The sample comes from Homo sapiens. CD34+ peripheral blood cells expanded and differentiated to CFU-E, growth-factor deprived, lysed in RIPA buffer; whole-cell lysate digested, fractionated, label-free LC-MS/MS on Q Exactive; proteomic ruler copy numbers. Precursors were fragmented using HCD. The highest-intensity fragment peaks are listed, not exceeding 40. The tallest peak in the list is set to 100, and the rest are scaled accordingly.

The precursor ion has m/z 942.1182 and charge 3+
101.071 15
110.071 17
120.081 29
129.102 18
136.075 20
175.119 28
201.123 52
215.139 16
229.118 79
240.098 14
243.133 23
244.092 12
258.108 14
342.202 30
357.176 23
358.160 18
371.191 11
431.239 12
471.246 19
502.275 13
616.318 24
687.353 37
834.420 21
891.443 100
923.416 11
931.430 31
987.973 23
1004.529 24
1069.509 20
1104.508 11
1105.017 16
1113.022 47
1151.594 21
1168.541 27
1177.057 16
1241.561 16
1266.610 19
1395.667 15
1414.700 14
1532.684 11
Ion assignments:
175.119 y1
431.239 y3
502.275 y4
616.318 y5
687.353 y6
834.420 y7
891.443 y8
1004.529 y9
1151.594 y10
1266.610 y11
1395.667 y12
931.430 y16 2+
987.973 y17 2+
1069.509 y18 2+
1113.022 y19 2+
1177.057 y20 2+
1241.561 y21 2+
229.118 b2
342.202 b3
471.246 b4
1104.508 b19 2+
1168.541 y20-NH3 2+
201.123 a2
215.139 internal-IE-CO
240.098 internal-EQ-H2O
243.133 internal-IE
258.108 internal-EQ
358.160 internal-DIE
371.191 internal-IEQ
101.071 imm(Q)
110.071 imm(H)
120.081 imm(F)
136.075 imm(Y)
1105.017 b19 2+ 13C
Matches:
1. IDIEQSYINTNHEDFIGFANAQQR with an M+1 precursor (confidence 0.90)
Modifications: none
Molecular formula: C123H183N35O42
Bonds covered: 18 of 23
Organism: Homo sapiens
Stretches of unproven order: I1-D2, N9-H12